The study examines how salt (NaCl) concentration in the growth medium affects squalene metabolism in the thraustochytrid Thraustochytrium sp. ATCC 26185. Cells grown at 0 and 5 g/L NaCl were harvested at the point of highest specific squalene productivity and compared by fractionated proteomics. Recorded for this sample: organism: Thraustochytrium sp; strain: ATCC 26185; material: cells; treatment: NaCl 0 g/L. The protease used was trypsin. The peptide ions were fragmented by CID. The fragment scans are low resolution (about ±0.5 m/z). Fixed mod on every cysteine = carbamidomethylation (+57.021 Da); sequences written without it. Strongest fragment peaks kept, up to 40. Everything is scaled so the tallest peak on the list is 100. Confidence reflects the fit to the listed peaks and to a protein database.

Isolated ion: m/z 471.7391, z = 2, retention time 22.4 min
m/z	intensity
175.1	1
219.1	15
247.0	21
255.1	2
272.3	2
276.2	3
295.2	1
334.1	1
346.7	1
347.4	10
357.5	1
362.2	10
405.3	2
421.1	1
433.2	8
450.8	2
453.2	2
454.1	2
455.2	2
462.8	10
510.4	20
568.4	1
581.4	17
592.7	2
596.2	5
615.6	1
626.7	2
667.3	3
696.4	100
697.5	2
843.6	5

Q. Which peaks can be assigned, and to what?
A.
m/z 276.2: y2 +TR
m/z 347.4: y3 +A
m/z 510.4: y4 +Y
m/z 581.4: y5 +A
m/z 696.4: y6 +D
m/z 843.6: y7 +F
m/z 247.0: b2 +VF
m/z 362.2: b3 +D
m/z 433.2: b4 +A
m/z 596.2: b5 +Y
m/z 667.3: b6 +A
m/z 219.1: a2
m/z 405.3: a4
m/z 462.8: prec-18^2+
m/z 697.5: y6 isotope

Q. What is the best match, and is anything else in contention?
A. VFDAYATR
Conf.: 99%

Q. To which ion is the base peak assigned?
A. Ion: y6. m/z: 696.4. Corresponds to the last 6 residues (DAYATR), charge 1+.

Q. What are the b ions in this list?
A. b2, b3, b4, b5 and b6.